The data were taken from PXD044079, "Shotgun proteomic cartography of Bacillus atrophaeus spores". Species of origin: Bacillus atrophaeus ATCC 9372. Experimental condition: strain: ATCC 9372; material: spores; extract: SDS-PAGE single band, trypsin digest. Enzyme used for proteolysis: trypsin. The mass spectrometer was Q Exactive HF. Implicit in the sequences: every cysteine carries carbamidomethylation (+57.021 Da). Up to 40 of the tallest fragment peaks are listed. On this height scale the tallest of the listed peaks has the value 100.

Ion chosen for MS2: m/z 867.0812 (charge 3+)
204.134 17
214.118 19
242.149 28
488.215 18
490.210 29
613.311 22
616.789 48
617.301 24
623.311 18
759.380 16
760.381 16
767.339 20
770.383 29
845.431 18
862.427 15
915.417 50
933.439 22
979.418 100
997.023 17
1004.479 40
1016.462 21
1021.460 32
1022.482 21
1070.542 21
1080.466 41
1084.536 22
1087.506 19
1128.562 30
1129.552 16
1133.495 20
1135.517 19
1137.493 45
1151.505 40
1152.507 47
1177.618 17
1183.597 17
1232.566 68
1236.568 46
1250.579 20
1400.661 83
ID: IQQGWFDFDVIVATPDMM(ox)GEVGK (confidence 55%); or IQQGWFDFDVIVATPDM(ox)MGEVGK (confidence 40%)
Localization is not certain.
From protein: Large ribosomal subunit protein uL1 (rplA, A0ABM5M3P5)
Measured neutral mass: 2598.222 Da
Annotation (first sequence):
204.134,y2+
242.149,b2+
490.210,y9++
613.311,b5+
616.789,y12-H2O++
760.381,b6+
767.339,y7+
915.417,y9-CH4SO+
979.418,y9+
1004.479,b8-H2O+
1022.482,b8+
1080.466,y10+
1087.506,y11-CH4SO+
1133.495,y11-H2O+
1137.493,b9+
1151.505,y11+
1152.507,y11+ M+1
1232.566,y12-H2O+
1236.568,b10+
1250.579,y12+